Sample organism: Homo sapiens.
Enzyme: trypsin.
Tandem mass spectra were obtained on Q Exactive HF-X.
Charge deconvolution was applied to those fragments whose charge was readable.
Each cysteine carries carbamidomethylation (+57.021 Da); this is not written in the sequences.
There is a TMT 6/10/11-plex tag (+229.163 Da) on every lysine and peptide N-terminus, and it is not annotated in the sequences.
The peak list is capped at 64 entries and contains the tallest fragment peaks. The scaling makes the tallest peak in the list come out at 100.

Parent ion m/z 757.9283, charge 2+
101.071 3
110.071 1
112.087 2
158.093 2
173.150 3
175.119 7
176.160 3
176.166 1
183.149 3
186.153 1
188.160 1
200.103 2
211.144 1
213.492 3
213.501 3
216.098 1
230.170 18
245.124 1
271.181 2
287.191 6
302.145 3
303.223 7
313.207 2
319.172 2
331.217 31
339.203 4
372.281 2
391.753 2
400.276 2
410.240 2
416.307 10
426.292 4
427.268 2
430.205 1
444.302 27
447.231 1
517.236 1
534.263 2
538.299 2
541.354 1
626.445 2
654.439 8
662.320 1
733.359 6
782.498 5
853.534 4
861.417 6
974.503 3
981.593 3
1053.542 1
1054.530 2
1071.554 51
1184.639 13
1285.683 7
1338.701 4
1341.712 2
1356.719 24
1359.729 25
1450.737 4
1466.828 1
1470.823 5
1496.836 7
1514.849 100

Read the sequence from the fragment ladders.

For the precursor at m/z 757.9283 in charge state 2+, the neutral mass is 1513.842 Da.

Series: y; read from: C-terminus; start: water plus a proton (19.018):
y1 175.119: +156.101 = R
y3 319.172: +144.053 = a gap consistent with G + S
y4 447.231: +128.059 = Q
y5 534.263: +87.032 = S
y6 662.320: +128.057 = Q
y7 733.359: +71.039 = A
y8 861.417: +128.058 = Q
y9 974.503: +113.086 = L/I
y10 1071.554: +97.051 = P
y11 1184.639: +113.085 = L/I
Remainder from the last y ion to MH+: 330.21 = T with the terminal +229.16

From the N-terminus, the b series, with one proton (1.007) as its origin:
b1 331.217: +330.210 = T with the terminal +229.16
b2 444.302: +113.085 = L/I
b3 541.354: +97.052 = P
b4 654.439: +113.085 = L/I
b5 782.498: +128.059 = Q
b6 853.534: +71.036 = A
b7 981.593: +128.059 = Q

From these steps alone: TLPLQAQSQ<gap 144.053>R. Read L as L or I.

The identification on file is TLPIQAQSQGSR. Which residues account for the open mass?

144.053 = GS (calculated 144.053)
Calculated mass 1513.842 Da; observed 1513.842 Da.

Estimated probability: 0.99
Explained peaks: 101.07 -> imm. Q, 112.09 -> imm. R-NH3, 158.09 -> y1-NH3, 175.12 -> y1, 183.15 -> internal LP-CO, 200.10 -> internal QA, 211.14 -> internal LP, 216.10 -> internal QS, 230.17 -> cleaved tag, 245.12 -> y2-NH3, 302.15 -> y3-NH3, 303.22 -> a1, 319.17 -> y3, 331.22 -> b1, 339.20 -> internal PIQ, 410.24 -> internal PIQA, 416.31 -> a2, 426.29 -> b2-H2O, 430.21 -> y4-NH3, 444.30 -> b2, 447.23 -> y4, 517.24 -> y5-NH3, 534.26 -> y5, 538.30 -> internal PIQAQ, 541.35 -> b3, 626.45 -> a4, 654.44 -> b4, 662.32 -> y6, 733.36 -> y7, 782.50 -> b5, 853.53 -> b6, 861.42 -> y8, 974.50 -> y9, 981.59 -> b7, 1053.54 -> y10-H2O, 1054.53 -> y10-NH3, 1071.55 -> y10, 1184.64 -> y11, 1514.85 -> prec